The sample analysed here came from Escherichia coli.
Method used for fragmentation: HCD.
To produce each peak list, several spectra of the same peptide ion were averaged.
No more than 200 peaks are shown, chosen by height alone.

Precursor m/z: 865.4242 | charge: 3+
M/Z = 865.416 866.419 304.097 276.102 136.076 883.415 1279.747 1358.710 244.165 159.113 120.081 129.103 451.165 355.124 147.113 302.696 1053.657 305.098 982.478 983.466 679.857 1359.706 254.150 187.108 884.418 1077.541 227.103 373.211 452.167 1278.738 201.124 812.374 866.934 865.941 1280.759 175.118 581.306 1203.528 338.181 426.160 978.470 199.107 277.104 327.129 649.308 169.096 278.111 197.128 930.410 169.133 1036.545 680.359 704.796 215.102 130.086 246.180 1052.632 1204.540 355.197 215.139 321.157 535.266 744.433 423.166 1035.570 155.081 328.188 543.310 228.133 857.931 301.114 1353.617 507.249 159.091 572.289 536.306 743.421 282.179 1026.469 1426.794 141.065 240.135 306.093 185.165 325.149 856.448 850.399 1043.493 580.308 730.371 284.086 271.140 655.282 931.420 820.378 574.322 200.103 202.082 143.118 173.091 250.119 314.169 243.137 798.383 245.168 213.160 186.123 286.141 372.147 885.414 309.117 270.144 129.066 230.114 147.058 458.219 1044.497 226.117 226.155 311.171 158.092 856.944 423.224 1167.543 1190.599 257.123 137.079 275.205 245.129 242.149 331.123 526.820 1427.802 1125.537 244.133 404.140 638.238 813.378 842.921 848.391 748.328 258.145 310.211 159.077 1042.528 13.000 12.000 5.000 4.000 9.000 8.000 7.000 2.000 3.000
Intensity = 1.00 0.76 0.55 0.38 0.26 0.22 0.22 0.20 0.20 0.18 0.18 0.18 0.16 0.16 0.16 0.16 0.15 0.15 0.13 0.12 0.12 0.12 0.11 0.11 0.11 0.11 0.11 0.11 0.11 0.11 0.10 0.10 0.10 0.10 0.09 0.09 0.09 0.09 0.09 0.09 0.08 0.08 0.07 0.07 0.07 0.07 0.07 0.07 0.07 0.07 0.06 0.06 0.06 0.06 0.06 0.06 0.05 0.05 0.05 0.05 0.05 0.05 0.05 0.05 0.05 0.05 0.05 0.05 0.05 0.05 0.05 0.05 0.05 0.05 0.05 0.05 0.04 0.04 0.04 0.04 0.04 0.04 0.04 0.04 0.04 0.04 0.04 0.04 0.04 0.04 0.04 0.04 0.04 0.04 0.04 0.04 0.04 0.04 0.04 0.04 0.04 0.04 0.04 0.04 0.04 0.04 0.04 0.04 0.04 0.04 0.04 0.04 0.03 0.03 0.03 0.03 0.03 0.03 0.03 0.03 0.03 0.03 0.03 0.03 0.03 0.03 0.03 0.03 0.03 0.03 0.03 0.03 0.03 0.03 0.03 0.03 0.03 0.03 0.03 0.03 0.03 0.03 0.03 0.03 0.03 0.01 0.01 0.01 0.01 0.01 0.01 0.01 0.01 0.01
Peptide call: SVANSQDIDLVVDANAVAYNSSDVK
Confidence: moderate
Not ruled out: SVANSQDIDLVVN(+0.98)ANAVAYNSSDVK (very low)
Identified fragments (top candidate):
- y1-H2O, 129.103
- y1-NH3, 130.086
- immonium Y, 136.076
- immonium Y iso1, 137.079
- y1, 147.113
- a2, 159.113
- b2-H2O, 169.096
- b2, 187.108
- b3-H2O, 240.135
- internal AVA, 242.149
- y2, 246.180
- internal ANA, 257.123
- b3, 258.145
- internal VDA, 286.141
- internal DAN, 301.114
- internal VVD, 314.169
- internal DLV, 328.188
- internal SQD, 331.123
- internal DANA, 372.147
- internal NSSD, 404.140
- internal YNSS, 452.167
- y5, 535.266
- y6, 649.308
- y7, 812.374
- y7 iso1, 813.378
- precursor^3, 865.416
- y8, 883.415
- y8 iso1, 884.418
- y8 iso2, 885.414
- b9, 930.410
- b9 iso1, 931.420
- y9, 982.478
- y9 iso1, 983.466
- b10-NH3, 1026.469
- b10, 1043.493
- b10 iso1, 1044.497
- b11-NH3, 1125.537
- y11, 1167.543
- y13, 1353.617